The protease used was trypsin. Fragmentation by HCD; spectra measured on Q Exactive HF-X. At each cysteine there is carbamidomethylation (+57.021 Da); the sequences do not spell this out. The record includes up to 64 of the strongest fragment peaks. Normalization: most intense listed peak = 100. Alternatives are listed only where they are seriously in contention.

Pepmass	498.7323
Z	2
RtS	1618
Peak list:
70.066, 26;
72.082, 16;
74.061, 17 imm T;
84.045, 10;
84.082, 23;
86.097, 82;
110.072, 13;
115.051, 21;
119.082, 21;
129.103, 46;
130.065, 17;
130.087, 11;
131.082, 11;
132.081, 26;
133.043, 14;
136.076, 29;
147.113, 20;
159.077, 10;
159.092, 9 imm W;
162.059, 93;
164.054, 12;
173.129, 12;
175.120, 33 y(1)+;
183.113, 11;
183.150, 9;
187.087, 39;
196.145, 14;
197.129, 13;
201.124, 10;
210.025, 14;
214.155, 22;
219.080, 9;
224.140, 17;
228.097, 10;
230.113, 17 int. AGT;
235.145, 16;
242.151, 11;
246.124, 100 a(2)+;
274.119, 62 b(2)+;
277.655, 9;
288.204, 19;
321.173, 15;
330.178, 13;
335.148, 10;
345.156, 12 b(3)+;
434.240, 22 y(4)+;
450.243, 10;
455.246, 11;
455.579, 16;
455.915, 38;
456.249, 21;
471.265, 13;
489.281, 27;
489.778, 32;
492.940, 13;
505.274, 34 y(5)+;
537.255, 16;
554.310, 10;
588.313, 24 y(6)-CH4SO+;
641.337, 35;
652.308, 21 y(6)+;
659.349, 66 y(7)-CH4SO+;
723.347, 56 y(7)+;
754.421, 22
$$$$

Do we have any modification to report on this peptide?
Yes, specifically oxidation on M4.

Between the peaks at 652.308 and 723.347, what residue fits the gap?
Difference 71.039, in line with alanine (A) (residue mass 71.037).

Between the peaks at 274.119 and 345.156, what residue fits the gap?
It works out to 71.037, which fits alanine (A) (residue mass 71.037).

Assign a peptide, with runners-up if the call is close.
SWAM(ox)AGTTR (99%)

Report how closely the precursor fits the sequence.
The error is +0.6 ppm, given a calculated m/z of 498.7320.

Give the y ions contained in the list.
y1, y4, y5, y6 and y7.

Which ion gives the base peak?
The m/z 246.124 peak is a(2)+, meaning the first 2 residues (SW), charge 1+, minus CO.

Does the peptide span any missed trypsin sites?
No site was missed.